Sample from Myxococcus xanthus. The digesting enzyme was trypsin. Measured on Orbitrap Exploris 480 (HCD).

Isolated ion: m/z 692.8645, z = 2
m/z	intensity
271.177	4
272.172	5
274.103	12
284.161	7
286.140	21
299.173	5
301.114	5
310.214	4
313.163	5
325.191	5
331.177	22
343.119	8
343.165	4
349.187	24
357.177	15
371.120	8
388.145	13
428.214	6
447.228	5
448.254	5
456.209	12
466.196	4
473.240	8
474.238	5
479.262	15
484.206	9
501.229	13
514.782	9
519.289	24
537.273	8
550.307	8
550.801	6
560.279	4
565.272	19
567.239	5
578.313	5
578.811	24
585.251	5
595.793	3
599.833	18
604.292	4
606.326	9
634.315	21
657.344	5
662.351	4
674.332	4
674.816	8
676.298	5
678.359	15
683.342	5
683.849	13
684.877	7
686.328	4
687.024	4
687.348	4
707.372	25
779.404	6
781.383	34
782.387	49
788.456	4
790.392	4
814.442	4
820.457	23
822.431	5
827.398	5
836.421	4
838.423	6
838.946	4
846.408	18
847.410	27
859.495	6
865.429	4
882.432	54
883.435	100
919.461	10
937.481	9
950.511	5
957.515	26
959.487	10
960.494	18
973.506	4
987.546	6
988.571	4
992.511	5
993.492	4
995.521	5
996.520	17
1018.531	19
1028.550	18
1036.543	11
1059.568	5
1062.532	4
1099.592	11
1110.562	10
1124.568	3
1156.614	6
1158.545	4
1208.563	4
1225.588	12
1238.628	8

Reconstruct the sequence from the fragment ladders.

The precursor at m/z 692.8645 with charge 2+ has a neutral mass of 1383.714 Da.

Here is the y series, read from the C-terminus and starting from water plus a proton (19.018):
y(n) 349.187: +330.169 = a gap (residues unknown)
y(n) 448.254: +99.067 = V
y(n) 606.326: +158.072 = a gap that could be A + S, or G + T
y(n) 707.372: +101.046 = T
y(n) 820.457: +113.085 = L/I
y(n) 957.515: +137.058 = H
y(n) 1028.550: +71.035 = A
y(n) 1099.592: +71.042 = A
Between the last y ion and the whole peptide (MH+): 285.13 = a gap that could be E + R, or V + W

Take a proton (1.007) as the start and read the b series from the N-terminus:
b(n) 286.140: +285.133 = a gap that could be E + R, or V + W
b(n) 357.177: +71.037 = A
b(n) 428.214: +71.037 = A
b(n) 565.272: +137.058 = H
b(n) 678.359: +113.087 = L/I
b(n) 779.404: +101.045 = T
b(n) 836.421: +57.017 = G
b(n) 937.481: +101.060 = T
b(n) 1036.543: +99.062 = V
b(n) 1238.628: +202.085 = a gap that could be A + M, or T + T
Step from the last b ion to MH+ less water: 128.08 = K

Sequence with mass gaps: [gap 285.133]AAHLTGTV[gap 202.085]K. Leu and Ile weigh the same, so both are written L.

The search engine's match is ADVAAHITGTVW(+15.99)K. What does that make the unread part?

285.133: ADV, 285.132 by calculation
202.085: W(+15.99), 202.074 by calculation
Its calculated mass is 1383.715 Da, and the precursor gives 1383.714.

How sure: very likely
Ion assignments: 286.140: b3+, 331.177: y2-H2O+, 349.187: y2+, 357.177: b4+, 428.214: b5+, 448.254: y3+, 479.262: y8++, 514.782: y9++, 550.307: y10++, 565.272: b6+, 599.833: y11++, 606.326: y5+, 657.344: y12++, 678.359: b7+, 683.849: parent-H2O++, 707.372: y6+, 779.404: b8+, 820.457: y7+, 836.421: b9+, 919.461: b10-H2O+, 937.481: b10+, 957.515: y8+, 1018.531: b11-H2O+, 1028.550: y9+, 1036.543: b11+, 1099.592: y10+, 1238.628: b12+